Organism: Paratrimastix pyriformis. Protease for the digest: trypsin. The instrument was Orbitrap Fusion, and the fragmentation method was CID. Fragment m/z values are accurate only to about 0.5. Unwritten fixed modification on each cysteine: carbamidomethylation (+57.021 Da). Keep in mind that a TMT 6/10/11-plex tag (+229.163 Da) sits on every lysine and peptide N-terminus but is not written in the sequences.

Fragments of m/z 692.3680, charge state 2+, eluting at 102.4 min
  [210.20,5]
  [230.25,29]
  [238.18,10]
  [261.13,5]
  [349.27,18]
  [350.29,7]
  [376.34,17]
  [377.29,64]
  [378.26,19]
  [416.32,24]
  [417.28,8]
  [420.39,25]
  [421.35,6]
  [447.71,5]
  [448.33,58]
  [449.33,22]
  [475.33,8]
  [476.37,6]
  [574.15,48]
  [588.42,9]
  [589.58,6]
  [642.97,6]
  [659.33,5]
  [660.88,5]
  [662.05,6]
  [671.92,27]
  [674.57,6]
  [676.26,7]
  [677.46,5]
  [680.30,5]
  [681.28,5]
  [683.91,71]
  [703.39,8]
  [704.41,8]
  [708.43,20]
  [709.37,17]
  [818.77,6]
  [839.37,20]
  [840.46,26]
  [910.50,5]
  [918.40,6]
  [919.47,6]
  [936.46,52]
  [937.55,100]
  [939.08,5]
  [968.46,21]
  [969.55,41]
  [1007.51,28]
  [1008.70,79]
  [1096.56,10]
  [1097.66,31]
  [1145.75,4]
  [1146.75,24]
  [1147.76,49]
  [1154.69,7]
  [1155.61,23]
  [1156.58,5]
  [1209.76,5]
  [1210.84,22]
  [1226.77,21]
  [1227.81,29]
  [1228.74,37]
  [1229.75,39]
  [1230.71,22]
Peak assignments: y3+ +QLR 416.32 | y5+ +ME 676.26 | y6+ +Y 839.37 | y7+ +P 936.46 | y8+ +A 1007.51 | b1+ +F 377.29 | b2+ +A 448.33 | b4+ +PY 708.43 | b6+ +ME 968.46 | b7+ +Q 1096.56 | b8+ +L 1209.76 | y5-NH3+ 659.33 | y7-NH3+ 919.47 | a1+ 349.27 | a2+ or y6++ 420.39 | b1+ iso1 378.26 | y3+ iso1 417.28 | b2+ iso1 449.33
What it could be:
- FAPYMEQLR: almost certain, 99%
Matched intensity: 31%; Bonds covered: 7 of 8; Protein: Amphiphysin (PAPYR_6733, A0ABQ8UEJ8); Taxon: Paratrimastix pyriformis; Neutral mass: 1382.721 Da